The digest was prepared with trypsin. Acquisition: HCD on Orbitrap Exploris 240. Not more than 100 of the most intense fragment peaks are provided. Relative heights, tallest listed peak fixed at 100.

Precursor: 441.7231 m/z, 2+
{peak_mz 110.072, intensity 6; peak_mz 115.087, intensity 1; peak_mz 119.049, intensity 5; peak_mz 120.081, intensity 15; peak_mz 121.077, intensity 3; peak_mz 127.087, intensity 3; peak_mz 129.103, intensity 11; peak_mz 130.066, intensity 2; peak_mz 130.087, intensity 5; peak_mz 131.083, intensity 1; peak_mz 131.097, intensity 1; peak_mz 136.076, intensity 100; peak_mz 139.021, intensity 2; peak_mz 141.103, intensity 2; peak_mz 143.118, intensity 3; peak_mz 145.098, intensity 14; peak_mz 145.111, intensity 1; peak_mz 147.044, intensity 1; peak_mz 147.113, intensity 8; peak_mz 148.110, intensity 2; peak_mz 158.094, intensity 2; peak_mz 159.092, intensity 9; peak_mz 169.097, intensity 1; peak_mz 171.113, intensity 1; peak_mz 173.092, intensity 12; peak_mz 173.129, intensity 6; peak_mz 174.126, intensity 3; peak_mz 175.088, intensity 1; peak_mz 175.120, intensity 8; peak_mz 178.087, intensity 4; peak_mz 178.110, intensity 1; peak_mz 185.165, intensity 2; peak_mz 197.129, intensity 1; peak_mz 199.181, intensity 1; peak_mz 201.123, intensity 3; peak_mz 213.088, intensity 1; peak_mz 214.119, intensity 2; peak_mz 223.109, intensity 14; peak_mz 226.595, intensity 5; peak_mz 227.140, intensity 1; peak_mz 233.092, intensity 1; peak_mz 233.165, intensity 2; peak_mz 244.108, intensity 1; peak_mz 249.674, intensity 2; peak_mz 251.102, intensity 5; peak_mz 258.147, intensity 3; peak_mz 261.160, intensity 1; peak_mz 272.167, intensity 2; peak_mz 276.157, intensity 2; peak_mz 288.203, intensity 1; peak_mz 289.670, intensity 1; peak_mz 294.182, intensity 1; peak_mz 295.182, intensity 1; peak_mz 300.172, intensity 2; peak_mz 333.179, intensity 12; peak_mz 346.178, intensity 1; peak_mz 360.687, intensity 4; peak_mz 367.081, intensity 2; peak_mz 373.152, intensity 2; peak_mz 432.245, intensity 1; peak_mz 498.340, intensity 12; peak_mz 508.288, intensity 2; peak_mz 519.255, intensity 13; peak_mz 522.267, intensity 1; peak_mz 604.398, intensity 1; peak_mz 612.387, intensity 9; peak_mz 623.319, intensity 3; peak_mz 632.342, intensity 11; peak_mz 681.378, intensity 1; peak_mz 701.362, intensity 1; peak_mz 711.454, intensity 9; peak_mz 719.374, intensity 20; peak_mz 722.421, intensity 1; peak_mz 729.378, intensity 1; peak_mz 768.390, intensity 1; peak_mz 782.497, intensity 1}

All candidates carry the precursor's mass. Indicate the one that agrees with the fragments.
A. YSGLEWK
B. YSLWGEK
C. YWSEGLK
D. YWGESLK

YSLWGEK, option B. Matches (b and y ions) = 4 for A, 7 for B, 2 for C and 2 for D.

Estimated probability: 99%
Assignments: immonium Y 136.076 | y6 719.374 | a2 223.109 | y4 519.255 | y3 333.179 | y1-H2O 129.103 | y5 632.342 | immonium W 159.092 | y1 147.113 | internal-SL-CO 173.129 | b2 251.102 | y1-NH3 130.087 | internal-SL 201.123 | y2-H2O 258.147 | y2 276.157 | internal-LW 300.172 | internal-WGE 373.152 | b2-H2O 233.092 | b3-H2O 346.178 | y6-H2O 701.362 | internal-WG 244.108